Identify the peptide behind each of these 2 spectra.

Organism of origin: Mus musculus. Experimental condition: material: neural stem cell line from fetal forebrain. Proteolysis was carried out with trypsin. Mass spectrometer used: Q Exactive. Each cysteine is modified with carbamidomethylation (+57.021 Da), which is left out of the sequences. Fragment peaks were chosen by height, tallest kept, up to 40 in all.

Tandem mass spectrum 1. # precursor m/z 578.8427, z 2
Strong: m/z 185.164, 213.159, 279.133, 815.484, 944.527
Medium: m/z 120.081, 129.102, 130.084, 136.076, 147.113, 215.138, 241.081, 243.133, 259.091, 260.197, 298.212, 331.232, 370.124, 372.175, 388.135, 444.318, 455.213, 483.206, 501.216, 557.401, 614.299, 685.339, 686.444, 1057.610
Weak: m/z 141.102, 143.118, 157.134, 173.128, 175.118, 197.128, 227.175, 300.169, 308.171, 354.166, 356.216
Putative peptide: VLEEELLALK - 0.99
Chemical formula: C53H93N11O17
Share of listed intensity explained: 78%
Source protein: 3-hydroxyisobutyryl-CoA hydrolase, mitochondrial (Hibch, Q8QZS1)
Protein's organism: Mus musculus
Fragment annotation:
- y1-H2O, 129.10
- y1-NH3, 130.08
- y1, 147.11
- a2, 185.16
- b2, 213.16
- LE-CO internal, 215.14
- LL internal, 227.18
- EE-H2O internal, 241.08
- LE internal, 243.13
- EE internal, 259.09
- y2, 260.20
- LLA internal, 298.21
- y3, 331.23
- LEE-H2O internal, 354.17
- ELL internal, 356.22
- EEE-H2O internal, 370.12
- LEE internal, 372.18
- EEE internal, 388.14
- y4, 444.32
- LEEE internal, 501.22
- y5, 557.40
- y6, 686.44
- y7, 815.48
- y8, 944.53
- y9, 1057.61

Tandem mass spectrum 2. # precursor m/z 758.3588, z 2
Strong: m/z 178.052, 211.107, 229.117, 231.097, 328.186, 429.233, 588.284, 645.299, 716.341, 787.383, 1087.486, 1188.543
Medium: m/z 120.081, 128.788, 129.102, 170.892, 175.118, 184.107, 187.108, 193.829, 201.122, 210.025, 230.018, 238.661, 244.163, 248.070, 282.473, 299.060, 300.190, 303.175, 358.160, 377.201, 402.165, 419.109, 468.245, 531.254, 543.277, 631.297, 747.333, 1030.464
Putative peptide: [+42.0106]-SVVTGGGEAAGGGGGGGAR - 0.99
Chemical formula: C59H98N22O25
Share of listed intensity explained: 74%
Source protein: Protein phosphatase 1 regulatory subunit 14C (Ppp1r14c, Q8R4S0)
Protein's organism: Mus musculus
Fragment annotation:
- y1, 175.12
- a2, 201.12
- b2-H2O, 211.11
- b2, 229.12
- a3, 300.19
- y3, 303.18
- b3, 328.19
- b4, 429.23
- b5-H2O, 468.25
- y7, 531.25
- b6, 543.28
- y8, 588.28
- y9, 645.30
- y10, 716.34
- y11, 787.38
- y14, 1030.46
- y15, 1087.49
- y16, 1188.54